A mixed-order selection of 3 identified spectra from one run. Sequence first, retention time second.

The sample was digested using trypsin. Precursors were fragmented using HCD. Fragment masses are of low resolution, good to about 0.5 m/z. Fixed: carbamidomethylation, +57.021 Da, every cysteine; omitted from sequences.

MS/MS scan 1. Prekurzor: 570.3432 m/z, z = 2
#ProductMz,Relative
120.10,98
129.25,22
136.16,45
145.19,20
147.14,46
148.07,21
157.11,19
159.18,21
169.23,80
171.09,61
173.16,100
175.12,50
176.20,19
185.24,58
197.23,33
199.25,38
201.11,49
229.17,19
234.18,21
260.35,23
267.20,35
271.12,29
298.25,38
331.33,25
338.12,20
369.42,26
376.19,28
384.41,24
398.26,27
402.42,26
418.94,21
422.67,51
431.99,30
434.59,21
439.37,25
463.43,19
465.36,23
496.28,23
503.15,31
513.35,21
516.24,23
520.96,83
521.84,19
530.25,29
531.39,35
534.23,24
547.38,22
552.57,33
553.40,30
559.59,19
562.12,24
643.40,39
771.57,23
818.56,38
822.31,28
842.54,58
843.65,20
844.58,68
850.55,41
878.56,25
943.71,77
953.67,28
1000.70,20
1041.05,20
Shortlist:
* VPTAQLQAAIK - firm
Matched peaks: 520.96: y10++, 169.23: a2, 943.71: y9, 842.54: y8, 147.14: y1, 643.40: y6, 298.25: b3, 197.23: b2, 530.25: y5, 402.42: y4, 331.33: y3, 260.35: y2, 771.57: y7, 129.25: y1-H2O, 513.35: y5-NH3, 843.65: y8 13C
Retention time: 51.7 min

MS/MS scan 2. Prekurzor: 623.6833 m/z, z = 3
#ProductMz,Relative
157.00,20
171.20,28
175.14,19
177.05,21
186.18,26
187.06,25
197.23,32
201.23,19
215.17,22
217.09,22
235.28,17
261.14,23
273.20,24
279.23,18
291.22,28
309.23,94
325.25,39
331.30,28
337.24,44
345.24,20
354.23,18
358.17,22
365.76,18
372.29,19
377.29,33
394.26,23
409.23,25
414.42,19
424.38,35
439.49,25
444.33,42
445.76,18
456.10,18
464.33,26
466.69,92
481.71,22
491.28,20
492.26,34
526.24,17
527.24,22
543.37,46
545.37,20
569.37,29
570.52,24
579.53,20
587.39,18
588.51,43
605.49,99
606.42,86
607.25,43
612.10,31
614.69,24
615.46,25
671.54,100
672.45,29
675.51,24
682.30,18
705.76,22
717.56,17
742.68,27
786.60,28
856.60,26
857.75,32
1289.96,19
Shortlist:
* GVPVQVYAGAANAGAVLVGR - firm
Matched peaks: 671.54: y7, 543.37: y5, 444.33: y4, 325.25: a4, 672.45: y7 13C, 331.30: y3, 742.68: y8, 856.60: y9, 464.33: y10++ or b5-NH3, 215.17: y2-NH3, 175.14: y1
Retention time: 87.9 min

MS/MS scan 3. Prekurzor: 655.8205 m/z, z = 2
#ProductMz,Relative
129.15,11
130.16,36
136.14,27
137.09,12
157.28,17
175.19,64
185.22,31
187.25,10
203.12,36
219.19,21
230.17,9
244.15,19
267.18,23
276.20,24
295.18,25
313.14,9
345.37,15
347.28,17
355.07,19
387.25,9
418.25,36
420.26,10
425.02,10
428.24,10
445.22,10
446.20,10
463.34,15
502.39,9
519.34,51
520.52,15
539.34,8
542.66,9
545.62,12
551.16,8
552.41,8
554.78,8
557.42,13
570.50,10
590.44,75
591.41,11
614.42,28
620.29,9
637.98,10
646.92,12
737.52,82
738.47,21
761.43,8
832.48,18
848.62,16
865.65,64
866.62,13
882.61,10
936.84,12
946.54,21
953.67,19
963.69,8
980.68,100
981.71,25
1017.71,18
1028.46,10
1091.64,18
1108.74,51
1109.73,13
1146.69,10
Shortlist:
* TTQDQFATAATR - firm
Matched peaks: 980.68: y9, 737.52: y7, 590.44: y6, 175.19: y1 or a2, 865.65: y8, 519.34: y5, 1108.74: y10, 418.25: y4, 203.12: b2, 185.22: b2-H2O, 981.71: y9 13C, 276.20: y2, 738.47: y7 13C, 946.54: b9-H2O, 1091.64: y10-NH3, 347.28: y3, 157.28: y1-H2O, 520.52: y5 13C, 557.42: b5-NH3, 1109.73: y10 13C, 866.62: y8 13C, 646.92: parent-H2O++, 591.41: y6 13C, 428.24: b4-H2O, 502.39: y5-NH3, 313.14: b3-H2O
Retention time: 36.1 min